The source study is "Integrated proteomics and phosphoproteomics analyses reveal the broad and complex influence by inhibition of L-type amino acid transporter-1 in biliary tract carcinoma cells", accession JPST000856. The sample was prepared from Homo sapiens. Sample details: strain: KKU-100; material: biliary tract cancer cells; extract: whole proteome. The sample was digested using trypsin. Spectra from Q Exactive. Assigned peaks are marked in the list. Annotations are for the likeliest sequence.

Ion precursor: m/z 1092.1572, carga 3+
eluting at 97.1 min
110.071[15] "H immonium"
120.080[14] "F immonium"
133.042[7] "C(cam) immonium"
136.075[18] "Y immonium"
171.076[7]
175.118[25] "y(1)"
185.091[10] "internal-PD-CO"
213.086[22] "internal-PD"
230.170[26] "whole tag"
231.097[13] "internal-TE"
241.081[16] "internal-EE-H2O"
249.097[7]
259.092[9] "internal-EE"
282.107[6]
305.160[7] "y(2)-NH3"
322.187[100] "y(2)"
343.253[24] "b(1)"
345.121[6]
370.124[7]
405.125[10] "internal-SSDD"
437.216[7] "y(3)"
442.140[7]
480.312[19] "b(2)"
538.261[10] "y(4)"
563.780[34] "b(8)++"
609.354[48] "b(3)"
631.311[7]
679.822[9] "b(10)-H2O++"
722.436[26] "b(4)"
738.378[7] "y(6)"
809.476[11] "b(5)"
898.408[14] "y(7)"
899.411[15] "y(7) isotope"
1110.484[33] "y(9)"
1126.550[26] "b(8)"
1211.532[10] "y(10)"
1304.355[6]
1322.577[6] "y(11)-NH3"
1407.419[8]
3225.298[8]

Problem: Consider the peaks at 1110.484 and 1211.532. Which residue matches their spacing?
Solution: A residue mass of 101.048, that of threonine (T), matches the observed gap of 101.048.

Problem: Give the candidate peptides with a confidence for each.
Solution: [TMT6plex]-IHELSSDDYSTEEEAQTPDC[Carbamidomethyl]SITDFR
How sure: 99%

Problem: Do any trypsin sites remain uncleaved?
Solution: Zero missed sites.

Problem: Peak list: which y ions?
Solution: y1, y2, y3, y4, y6, y7, y9 and y10.

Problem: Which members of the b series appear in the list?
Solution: b1, b2, b3, b4, b5 and b8.